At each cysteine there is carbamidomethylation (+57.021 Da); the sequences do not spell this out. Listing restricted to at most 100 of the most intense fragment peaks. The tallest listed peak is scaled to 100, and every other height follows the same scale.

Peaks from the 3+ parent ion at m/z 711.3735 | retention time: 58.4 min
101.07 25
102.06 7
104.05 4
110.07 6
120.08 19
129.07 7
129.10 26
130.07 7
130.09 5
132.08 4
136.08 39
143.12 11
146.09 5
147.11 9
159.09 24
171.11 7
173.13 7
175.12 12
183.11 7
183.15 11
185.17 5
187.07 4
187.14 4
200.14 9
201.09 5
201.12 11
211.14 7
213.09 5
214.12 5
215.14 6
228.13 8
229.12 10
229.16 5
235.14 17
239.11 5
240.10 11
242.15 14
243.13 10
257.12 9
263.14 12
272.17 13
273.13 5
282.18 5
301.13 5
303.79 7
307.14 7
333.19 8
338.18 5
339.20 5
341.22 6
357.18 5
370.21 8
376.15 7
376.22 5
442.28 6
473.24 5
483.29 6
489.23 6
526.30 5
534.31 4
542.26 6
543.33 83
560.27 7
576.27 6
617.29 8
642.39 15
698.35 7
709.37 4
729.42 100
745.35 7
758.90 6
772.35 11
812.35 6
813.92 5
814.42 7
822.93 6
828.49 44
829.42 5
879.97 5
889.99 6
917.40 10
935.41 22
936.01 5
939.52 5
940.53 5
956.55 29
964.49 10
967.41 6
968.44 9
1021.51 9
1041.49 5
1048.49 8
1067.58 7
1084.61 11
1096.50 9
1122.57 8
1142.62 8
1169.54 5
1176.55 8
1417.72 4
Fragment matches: y1 at 175.12, y3 at 333.19, y5 at 543.33, y5 2+ at 272.17, y6 at 642.39, y7 at 729.42, y8 at 828.49, y9 at 956.55, y10 at 1084.61, b2 at 201.12, b6 at 473.24, b7 at 560.27, b9 at 772.35, b10 at 935.41, b11 at 1048.49, b12 at 1176.55, y5-NH3 at 526.30, y9-NH3 at 939.52, y10-NH3 at 1067.58, b2-H2O at 183.11, b7-H2O at 542.26, b10-H2O at 917.40, a2 at 173.13, int GA at 129.07, int PI-CO at 183.15, int QV-CO at 200.14, int PI at 211.14, int PD at 213.09, int QV at 228.13, int LQ at 242.15, int QQ at 257.12, int PIA at 282.18, int LQQ at 370.21, int PDY at 376.15, int PDYL at 489.23, int PDYLQ at 617.29, Imm-Q at 101.07, Imm-Y at 136.08, y9-NH3 iso1 at 940.53
Match: LSSGGASPDYLQQVSVPIASR - 99%
PTMs: none
Elemental formula: C92H150N26O32
Theoretical neutral mass: 2131.0909 Da
Precursor error: +3.6 ppm
Explained intensity: 57%
Cleavages seen: 13 of 20
Neutral mass: 2131.099 Da

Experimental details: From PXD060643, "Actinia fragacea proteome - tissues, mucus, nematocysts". Organism: Actinia fragacea. Conditions of this sample: extract: SDT buffer protein extract, trypsin digest. For digestion, trypsin was used. For these measurements the instrument was Q Exactive HF and fragmentation was done by HCD.